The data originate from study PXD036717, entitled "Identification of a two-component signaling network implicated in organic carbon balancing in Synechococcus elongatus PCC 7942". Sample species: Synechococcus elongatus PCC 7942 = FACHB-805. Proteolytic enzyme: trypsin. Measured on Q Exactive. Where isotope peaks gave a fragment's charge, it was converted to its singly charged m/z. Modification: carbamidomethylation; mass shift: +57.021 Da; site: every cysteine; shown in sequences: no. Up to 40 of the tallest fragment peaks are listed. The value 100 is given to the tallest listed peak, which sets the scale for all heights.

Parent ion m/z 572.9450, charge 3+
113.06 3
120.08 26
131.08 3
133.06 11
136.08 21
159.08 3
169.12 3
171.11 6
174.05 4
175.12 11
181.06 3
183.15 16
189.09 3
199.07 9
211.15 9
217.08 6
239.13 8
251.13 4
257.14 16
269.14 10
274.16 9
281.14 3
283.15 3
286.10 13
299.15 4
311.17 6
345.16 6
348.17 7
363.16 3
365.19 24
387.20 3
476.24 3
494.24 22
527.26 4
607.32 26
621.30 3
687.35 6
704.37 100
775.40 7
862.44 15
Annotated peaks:
120.08: Imm-F
131.08: int. SA-CO
136.08: Imm-Y
159.08: int. SA
171.11: b(2)
175.12: y(1)
183.15: int. PL-CO
189.09: int. SE-CO
199.07: int. SE-H2O
211.15: int. PL
217.08: int. SE
348.17: y(2)-NH3
363.16: int. GFSA
365.19: y(2)
387.20: b(4)-H2O
494.24: y(3)
607.32: y(4)
687.35: y(5)-NH3
704.37: y(5)
775.40: y(6)
862.44: y(7)
Suggested sequence: LGFSAYSESAPLEW(+3.99)R
Match confidence: fairly confident, 90%
Modifications: oxidation to kynurenine on W14; Chemical formula: C78H113N19O25; Mass error: -1.4 ppm; Intensity explained: 74%; Observed mass: 1715.813 Da